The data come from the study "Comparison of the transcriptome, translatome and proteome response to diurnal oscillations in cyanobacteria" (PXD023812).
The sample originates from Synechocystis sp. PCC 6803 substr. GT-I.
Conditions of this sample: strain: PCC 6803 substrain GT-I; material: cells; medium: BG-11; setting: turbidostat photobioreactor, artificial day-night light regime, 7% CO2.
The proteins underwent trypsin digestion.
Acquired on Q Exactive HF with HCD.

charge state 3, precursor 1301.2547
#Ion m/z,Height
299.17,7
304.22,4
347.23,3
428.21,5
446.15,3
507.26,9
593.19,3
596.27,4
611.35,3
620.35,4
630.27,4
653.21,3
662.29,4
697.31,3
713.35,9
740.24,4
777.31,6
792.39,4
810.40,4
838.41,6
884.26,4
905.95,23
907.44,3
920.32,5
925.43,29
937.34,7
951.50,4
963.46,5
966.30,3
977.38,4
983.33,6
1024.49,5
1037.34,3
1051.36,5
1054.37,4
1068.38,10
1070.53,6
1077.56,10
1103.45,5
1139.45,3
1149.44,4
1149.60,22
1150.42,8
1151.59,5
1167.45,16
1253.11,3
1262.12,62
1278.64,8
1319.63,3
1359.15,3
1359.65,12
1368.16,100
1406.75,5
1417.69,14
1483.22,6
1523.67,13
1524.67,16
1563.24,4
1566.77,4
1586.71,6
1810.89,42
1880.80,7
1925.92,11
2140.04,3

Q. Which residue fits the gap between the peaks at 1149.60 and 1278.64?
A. The interval measures 129.04 and matches glutamate (E), residue mass 129.04.

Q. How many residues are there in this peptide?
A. Residues: 34.

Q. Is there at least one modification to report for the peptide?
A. Yes. Present: oxidation on M7, carbamidomethylation on C8, carbamidomethylation on C22 and carbamidomethylation on C31.

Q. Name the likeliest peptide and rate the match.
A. AINESDM[Oxidation]C[Carbamidomethyl]MVPDPNTATIDPFC[Carbamidomethyl]KEPTLSMIC[Carbamidomethyl]SIK
Probability: 0.99

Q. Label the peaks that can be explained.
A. b3 at 299.17 | y3 at 347.23 | b4 at 428.21 | internal NESD at 446.15 | y4 at 507.26 | internal PDPNTA at 596.27 | y5 at 620.35 | b6 at 630.27 | b7 at 777.31 | y7 at 838.41 | y15++ at 905.95 | b8-NH3 at 920.32 | b8 at 937.34 | y8 at 951.50 | y16++ at 963.46 | b9-NH3 at 1051.36 | b9 at 1068.38 | y18++ at 1070.53 | b10-CH4SO at 1103.45 | a10 at 1139.45 | b10-H2O at 1149.44 | y10 at 1149.60 | b10-NH3 at 1150.42 | b10 at 1167.45 | y22-H2O++ at 1253.11 | y22++ at 1262.12 | y11 at 1278.64 | y23++ at 1319.63 | y24-H2O++ at 1359.15 | y24-NH3++ at 1359.65 | y24++ at 1368.16 | y12 at 1406.75 | y25++ at 1417.69 | y26++ at 1483.22 | b27-H2O++ at 1523.67 | y27++ at 1563.24 | y13 at 1566.77 | y15 at 1810.89 | y16 at 1925.92 | y18 at 2140.04

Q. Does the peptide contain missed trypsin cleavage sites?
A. The count is 1, after K23.

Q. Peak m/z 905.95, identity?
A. You are looking at y15++ at m/z 905.95, which corresponds to the last 15 residues (PFCKEPTLSMICSIK), charge 2+.

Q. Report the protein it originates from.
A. Glutamine synthetase (glnA, P77961), residues 62 to 95.

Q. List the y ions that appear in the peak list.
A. y3, y4, y5, y7, y8, y10, y11, y12, y13, y15, y16, y18, y22, y23, y24, y25, y26 and y27.